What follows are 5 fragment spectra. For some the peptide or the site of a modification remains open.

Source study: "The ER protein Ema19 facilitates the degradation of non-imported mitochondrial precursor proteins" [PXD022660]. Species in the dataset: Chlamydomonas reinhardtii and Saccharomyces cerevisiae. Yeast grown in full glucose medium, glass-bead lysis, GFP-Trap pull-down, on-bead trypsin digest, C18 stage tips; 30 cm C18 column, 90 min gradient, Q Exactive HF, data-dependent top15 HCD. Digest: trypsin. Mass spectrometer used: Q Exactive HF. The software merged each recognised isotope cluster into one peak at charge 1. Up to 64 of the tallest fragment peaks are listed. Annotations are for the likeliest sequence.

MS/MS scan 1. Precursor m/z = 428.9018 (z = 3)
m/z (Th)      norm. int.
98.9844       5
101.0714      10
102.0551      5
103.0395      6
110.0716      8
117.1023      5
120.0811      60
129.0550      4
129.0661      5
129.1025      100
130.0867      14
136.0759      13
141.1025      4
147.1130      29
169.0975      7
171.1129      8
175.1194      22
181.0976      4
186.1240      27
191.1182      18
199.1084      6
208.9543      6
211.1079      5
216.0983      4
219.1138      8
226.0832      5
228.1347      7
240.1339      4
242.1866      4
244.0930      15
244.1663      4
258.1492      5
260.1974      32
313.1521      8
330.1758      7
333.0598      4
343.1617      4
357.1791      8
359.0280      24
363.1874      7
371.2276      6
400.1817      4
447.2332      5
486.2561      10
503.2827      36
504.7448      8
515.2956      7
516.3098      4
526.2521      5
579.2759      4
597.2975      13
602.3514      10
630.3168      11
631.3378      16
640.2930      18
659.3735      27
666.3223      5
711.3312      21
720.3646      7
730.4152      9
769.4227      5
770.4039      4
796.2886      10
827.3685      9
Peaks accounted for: a2 = 101.0714, b2 = 129.0661, y1 = 175.1194, y3++ = 186.1240, b3 = 228.1347, y5++ = 258.1492, y5 = 515.2956, y6 = 630.3168, b9 = 770.4039
Shortlist:
* GAVLVTGGDGSPVR 0.60

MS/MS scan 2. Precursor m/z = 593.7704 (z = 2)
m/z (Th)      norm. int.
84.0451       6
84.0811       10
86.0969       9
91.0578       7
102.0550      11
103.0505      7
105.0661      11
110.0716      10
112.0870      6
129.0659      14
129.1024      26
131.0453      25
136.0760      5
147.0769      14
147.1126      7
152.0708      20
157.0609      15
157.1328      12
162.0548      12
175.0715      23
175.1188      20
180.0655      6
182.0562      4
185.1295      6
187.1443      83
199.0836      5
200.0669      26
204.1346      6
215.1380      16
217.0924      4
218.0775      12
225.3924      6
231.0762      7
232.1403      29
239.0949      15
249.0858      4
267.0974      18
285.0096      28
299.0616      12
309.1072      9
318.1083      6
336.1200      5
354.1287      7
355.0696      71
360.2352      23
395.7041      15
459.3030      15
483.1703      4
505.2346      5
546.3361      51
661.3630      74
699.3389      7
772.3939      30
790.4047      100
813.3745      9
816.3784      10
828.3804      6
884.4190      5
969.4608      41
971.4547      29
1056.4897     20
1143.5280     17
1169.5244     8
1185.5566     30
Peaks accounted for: -
Shortlist: no peptide assigned

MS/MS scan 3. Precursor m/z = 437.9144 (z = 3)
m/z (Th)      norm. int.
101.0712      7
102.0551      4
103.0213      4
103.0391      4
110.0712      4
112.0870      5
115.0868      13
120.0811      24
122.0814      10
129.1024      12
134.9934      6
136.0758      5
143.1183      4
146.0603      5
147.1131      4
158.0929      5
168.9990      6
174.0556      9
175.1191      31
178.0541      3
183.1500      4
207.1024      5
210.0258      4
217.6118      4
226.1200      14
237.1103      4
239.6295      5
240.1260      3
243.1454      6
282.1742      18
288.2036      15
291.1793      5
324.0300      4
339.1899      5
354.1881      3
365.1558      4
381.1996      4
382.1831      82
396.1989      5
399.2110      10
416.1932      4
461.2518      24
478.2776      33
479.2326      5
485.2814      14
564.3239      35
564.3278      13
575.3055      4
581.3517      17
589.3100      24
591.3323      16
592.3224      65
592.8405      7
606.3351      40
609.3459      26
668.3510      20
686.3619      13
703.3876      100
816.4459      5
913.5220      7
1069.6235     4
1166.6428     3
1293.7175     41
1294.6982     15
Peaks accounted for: -
Shortlist: none found

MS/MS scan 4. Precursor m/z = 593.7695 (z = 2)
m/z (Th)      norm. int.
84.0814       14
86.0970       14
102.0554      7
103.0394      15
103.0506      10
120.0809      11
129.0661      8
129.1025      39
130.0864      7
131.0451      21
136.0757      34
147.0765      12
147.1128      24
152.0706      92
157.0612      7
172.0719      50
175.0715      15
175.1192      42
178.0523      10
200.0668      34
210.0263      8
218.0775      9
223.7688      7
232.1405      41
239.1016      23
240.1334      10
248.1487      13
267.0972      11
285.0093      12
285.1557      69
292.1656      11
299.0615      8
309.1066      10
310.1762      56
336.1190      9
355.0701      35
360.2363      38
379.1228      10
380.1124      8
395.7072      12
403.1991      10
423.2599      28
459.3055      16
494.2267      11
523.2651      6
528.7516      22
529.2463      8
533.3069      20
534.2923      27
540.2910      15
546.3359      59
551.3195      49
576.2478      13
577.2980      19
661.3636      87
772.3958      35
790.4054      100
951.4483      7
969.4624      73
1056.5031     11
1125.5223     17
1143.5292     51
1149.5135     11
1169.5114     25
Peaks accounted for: -
Shortlist: no reliable match

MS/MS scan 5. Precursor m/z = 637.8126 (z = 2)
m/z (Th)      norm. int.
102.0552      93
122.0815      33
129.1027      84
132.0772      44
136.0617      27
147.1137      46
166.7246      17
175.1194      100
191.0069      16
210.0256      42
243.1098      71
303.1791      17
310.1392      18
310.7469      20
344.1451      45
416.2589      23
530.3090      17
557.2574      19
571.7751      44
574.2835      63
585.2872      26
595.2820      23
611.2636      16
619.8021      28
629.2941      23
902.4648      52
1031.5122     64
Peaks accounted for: -
Shortlist: no peptide assigned